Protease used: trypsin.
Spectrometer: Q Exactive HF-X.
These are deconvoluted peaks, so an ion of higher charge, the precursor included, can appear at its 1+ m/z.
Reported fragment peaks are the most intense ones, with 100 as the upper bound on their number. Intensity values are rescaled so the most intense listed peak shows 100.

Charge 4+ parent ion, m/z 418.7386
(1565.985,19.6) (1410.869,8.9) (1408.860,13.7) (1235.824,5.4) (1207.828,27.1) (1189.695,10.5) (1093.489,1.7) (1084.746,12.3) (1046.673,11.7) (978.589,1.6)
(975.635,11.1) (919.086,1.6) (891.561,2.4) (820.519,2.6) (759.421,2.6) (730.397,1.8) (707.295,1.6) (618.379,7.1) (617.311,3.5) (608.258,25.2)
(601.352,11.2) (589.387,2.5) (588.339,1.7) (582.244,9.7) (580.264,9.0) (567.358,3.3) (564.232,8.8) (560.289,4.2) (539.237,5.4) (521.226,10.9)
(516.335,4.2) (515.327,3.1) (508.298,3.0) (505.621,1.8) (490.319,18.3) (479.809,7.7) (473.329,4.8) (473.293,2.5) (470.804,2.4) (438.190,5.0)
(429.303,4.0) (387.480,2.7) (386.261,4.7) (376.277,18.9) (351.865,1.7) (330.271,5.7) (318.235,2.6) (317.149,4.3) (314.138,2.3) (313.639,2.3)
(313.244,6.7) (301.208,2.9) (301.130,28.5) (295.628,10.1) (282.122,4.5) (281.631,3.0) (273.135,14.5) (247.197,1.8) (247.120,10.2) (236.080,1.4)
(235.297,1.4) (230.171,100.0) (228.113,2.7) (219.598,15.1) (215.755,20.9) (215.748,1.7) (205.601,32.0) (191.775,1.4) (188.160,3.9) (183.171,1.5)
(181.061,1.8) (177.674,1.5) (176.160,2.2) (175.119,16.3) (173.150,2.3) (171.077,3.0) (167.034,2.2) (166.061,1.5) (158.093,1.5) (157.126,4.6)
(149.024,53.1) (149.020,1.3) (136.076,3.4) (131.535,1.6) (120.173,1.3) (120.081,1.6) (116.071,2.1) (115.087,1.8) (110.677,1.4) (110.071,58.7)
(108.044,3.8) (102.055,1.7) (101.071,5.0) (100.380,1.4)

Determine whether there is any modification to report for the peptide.
Yes. Modification entry: a TMT 6/10/11-plex tag on K7 and a TMT 6/10/11-plex tag on K10.

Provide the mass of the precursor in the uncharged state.
The neutral mass is 1670.925 Da, from (m/z − 1.00728) × 4.

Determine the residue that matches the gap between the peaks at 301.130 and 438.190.
The spacing comes out at 137.060. That corresponds to histidine (H), residue mass 137.059.

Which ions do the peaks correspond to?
{"376.277": "y1", "490.319": "y2", "618.379": "y3", "975.635": "y4", "1046.673": "y5", "567.358": "y6²⁺", "301.130": "b2", "438.190": "b3", "219.598": "b3²⁺", "539.237": "b4", "313.639": "b5²⁺", "473.293": "y2-NH3", "601.352": "y3-NH3", "479.809": "y4-NH3²⁺", "515.327": "y5-NH3²⁺", "521.226": "b4-H2O", "608.258": "b5-H2O", "273.135": "a2", "516.335": "int SAK[+229.1629]", "101.071": "imm. Q", "110.071": "imm. H", "136.076": "imm. Y", "230.171": "whole tag"}

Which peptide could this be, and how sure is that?
HYHTSAK[+229.1629]QNK[+229.1629] (99%)

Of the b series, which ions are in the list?
b2, b3, b4 and b5.

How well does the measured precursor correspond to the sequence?
Calculated m/z: 418.7387; error: -0.3 ppm.

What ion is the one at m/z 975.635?
m/z 975.635 is labelled y4, which refers to the last 4 residues (KQNK), charge 1+.